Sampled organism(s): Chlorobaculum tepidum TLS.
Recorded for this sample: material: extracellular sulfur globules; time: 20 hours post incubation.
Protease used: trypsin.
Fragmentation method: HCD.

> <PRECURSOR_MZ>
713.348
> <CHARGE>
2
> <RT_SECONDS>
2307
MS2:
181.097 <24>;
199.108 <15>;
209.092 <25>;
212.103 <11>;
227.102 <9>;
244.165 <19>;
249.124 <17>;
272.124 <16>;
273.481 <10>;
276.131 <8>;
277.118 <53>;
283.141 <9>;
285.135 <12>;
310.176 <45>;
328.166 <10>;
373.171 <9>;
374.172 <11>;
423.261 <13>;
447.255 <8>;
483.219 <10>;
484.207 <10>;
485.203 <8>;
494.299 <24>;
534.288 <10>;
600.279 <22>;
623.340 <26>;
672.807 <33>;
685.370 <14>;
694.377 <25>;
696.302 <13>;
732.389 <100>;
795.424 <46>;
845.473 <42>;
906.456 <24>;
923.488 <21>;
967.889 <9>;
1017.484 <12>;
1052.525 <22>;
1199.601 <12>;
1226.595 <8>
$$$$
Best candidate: EPFEQTAEALYK (99%)
Modified residues: none; Theoretical neutral mass: 1424.6824 Da; Explained intensity: 52%; Bonds covered: 9 of 11; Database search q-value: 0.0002; Source protein: Protein translocase subunit SecA (secA, Q8KD18); Species: Chlorobaculum tepidum; Neutral mass: 1424.681 Da
Fragment matches: 199.108 a2, 209.092 b2-H2O, 227.102 b2, 249.124 int(FE-CO), 272.124 int(AEA), 277.118 int(FE), 310.176 y2, 373.171 int(TAEA), 374.172 b3, 423.261 y3, 485.203 b4-H2O, 494.299 y4, 623.340 y5, 694.377 y6, 795.424 y7, 906.456 y8-NH3, 923.488 y8, 1052.525 y9, 1199.601 y10